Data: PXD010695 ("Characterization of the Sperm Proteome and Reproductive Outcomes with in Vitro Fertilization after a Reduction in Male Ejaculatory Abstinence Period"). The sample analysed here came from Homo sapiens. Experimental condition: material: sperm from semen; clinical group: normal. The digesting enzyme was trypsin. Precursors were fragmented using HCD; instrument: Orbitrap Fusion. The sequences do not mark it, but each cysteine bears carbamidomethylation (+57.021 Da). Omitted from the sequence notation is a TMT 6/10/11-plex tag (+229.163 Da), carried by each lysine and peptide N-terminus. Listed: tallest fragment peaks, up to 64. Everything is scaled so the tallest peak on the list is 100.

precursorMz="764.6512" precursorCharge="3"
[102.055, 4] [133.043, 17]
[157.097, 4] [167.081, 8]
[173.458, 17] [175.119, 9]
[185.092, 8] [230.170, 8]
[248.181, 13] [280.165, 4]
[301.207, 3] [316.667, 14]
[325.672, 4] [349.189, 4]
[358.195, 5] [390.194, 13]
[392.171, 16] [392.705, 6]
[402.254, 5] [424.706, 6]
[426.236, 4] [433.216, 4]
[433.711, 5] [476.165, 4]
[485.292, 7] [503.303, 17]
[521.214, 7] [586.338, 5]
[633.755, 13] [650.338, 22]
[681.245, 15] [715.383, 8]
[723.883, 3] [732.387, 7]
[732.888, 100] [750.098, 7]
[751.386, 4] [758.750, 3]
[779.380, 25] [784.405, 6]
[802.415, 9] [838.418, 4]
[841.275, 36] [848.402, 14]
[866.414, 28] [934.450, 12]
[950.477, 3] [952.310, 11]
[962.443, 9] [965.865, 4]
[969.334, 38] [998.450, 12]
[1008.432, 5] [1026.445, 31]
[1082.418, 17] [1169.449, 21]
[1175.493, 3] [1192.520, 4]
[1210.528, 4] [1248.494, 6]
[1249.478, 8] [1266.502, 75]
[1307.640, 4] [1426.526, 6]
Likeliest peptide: ATTM[Oxidation]ESCPSLQCCEGCR (prob. 99%)
Formula: C84[13C]4H147N26[15N]O34S5
Calculated mass: 2290.9312 Da
Precursor error: +0.3 ppm
Share of listed intensity explained: 69%
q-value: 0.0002
From protein: Protein FAM24A (FAM24A, A6NFZ4)
Precursor neutral mass: 2290.932 Da
Stretches of unproven order: G15-C16
Annotated peaks:
- immonium E, 102.055
- immonium C(cam), 133.043
- internal-PS-CO, 157.097
- internal-PS-H2O, 167.081
- y1, 175.119
- internal-PS, 185.092
- cleaved tag, 230.170
- b1, 301.207
- y3, 392.171
- b2, 402.254
- internal-PSLQ, 426.236
- y7-H2O++, 476.165
- b3-H2O, 485.292
- b3, 503.303
- y4, 521.214
- b4-CH4SO, 586.338
- y10++, 633.755
- b4, 650.338
- y5, 681.245
- b5-CH4SO, 715.383
- a5, 751.386
- b5, 779.380
- b6-CH4SO, 802.415
- a6, 838.418
- y6, 841.275
- b6-H2O, 848.402
- b6, 866.414
- y7-NH3, 952.310
- b7-CH4SO, 962.443
- y7, 969.334
- a7, 998.450
- b7-H2O, 1008.432
- b7, 1026.445
- y8, 1082.418
- y9, 1169.449
- b9-H2O, 1192.520
- b9, 1210.528
- y10-H2O, 1248.494
- y10-NH3, 1249.478
- y10, 1266.502
- y11, 1426.526